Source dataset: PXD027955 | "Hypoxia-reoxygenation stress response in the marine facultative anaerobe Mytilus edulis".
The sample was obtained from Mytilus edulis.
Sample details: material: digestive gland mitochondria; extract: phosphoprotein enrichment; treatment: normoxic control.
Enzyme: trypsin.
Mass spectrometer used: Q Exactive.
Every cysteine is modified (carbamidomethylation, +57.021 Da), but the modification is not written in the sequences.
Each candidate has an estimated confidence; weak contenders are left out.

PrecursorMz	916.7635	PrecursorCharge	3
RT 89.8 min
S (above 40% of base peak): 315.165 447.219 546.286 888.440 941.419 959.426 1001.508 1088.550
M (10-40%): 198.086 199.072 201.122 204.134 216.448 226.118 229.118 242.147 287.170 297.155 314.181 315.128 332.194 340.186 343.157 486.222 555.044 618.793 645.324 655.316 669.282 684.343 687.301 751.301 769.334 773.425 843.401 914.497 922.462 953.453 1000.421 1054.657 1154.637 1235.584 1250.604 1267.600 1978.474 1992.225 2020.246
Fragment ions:
| m/z | ion |
|---|---|
| 204.134 | y2 +GK |
| 332.194 | y3 +Q |
| 447.219 | y4 +D |
| 546.286 | y5 +V |
| 773.425 | y7 +NI |
| 888.440 | y8 +D |
| 1001.508 | y9 +L |
| 1088.550 | y10 +S |
| 1235.584 | y11 +M[+15.9949] |
| 959.426 | b9 |
| 314.181 | y3-H2O |
| 315.165 | y3-NH3 |
| 941.419 | b9-H2O |
| 201.122 | int. SL |
| 229.118 | int. LD |
| 340.186 | int. PLE |
| 343.157 | int. LDN |
Peptide candidates:
  EAEEGSEKVPLESQM[+15.9949]SLDNIVDQGK: 90%
Modified residues: oxidation on M15
Monoisotopic mass: 2747.2807 Da
Precursor mass error: -4.4 ppm
Share of listed intensity explained: 57%
Cleavages seen: 10 of 24
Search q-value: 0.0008
Protein: Opioid growth factor receptor,Opioid growth factor receptor-like protein 1 (MEDL_47198, A0A8S3TSK0)
Species: Mytilus edulis